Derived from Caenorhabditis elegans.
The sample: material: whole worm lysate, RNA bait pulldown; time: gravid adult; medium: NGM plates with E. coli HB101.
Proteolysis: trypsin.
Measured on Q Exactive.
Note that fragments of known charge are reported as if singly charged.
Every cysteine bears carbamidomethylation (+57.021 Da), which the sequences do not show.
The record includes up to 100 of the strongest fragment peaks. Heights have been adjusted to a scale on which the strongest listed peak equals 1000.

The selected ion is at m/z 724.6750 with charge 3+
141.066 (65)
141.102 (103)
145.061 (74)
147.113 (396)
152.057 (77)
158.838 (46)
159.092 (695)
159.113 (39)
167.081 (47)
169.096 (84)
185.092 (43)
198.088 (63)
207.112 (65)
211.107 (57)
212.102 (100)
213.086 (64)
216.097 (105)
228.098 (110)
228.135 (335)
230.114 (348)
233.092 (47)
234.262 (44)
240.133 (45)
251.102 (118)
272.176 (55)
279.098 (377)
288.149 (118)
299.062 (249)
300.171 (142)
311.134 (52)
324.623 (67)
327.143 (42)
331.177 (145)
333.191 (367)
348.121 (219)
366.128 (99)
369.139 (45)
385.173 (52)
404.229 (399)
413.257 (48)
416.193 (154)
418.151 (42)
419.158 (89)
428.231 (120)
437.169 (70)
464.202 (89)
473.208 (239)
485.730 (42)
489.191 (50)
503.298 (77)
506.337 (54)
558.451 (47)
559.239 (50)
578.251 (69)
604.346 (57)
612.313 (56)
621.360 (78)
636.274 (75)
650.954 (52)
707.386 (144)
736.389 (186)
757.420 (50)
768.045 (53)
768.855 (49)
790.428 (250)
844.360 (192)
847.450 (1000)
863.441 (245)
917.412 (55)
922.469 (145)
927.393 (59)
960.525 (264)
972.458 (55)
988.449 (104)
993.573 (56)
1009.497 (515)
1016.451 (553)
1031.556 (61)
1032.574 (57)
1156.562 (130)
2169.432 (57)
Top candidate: MRPESQDTAFSWDDFVLK
Confidence: very strong, 99%
Other possibilities: n/a
PTMs: none | Elemental formula: C97H142N24O31S | Calculated monoisotopic mass: 2170.9994 Da | Mass error: +1.8 ppm | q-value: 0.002 | Protein: Methionine--tRNA ligase, cytoplasmic (mars-1, Q20970) | Measured neutral mass: 2171.003 Da | Cleavage: one end was not made by the enzyme | Residues the ladder does not order: M1-R2, P3-D7, F15-L17
Identified fragments:
* 159.092 = imm W
* 1016.451 = b9+
* 1009.497 = y8+
* 147.113 = y1+
* 473.208 = b8++
* 844.360 = b7+
* 736.389 = y6+
* 922.469 = y7+
* 1156.562 = y9+
* 288.149 = b2+
* 988.449 = a9+
* 464.202 = b8-H2O++
* 621.360 = y5+
* 927.393 = b8-H2O+
* 506.337 = y4+